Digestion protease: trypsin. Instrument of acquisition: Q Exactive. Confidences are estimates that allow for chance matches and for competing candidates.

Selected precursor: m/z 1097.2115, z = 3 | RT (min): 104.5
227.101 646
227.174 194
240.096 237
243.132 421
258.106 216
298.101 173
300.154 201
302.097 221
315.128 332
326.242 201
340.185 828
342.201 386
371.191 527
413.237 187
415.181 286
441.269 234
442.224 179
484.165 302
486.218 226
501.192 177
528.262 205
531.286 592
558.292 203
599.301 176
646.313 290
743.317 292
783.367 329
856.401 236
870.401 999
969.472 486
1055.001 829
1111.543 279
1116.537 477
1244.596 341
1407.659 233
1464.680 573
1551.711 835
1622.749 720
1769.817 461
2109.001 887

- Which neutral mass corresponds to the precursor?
  Neutral mass = 3 × (m/z − 1.00728) = 3288.613 Da.

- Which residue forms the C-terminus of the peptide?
  Arginine [R].

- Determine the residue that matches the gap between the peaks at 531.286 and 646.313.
  The difference is 115.027, which corresponds to aspartate (D), residue mass 115.027.

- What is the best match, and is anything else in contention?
  LEQADADLIVLPELFASGYQFVSHDEVQR
Match confidence: confident
Close rivals: -

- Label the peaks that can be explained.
  PE internal	227.10
LI internal	227.17
EQ-18 internal	240.10
b2	243.13
EQ internal	258.11
ADL internal	300.15
DAD internal	302.10
QAD internal	315.13
LIV internal	326.24
LPE internal	340.19
DLI internal	342.20
b3	371.19
ADLI internal	413.24
DADL internal	415.18
DLIV internal	441.27
b4	442.22
y4	531.29
PELFA internal	558.29
y5	646.31
b7	743.32
y6	783.37
b8	856.40
y7	870.40
y18^2+	1055.00
y19^2+	1111.54
y9	1116.54
y10	1244.60
y11	1407.66
y12	1464.68
y13	1551.71
y14	1622.75
y15	1769.82
y18	2109.00

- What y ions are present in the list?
  y4, y5, y6, y7, y9, y10, y11, y12, y13, y14, y15, y18 and y19.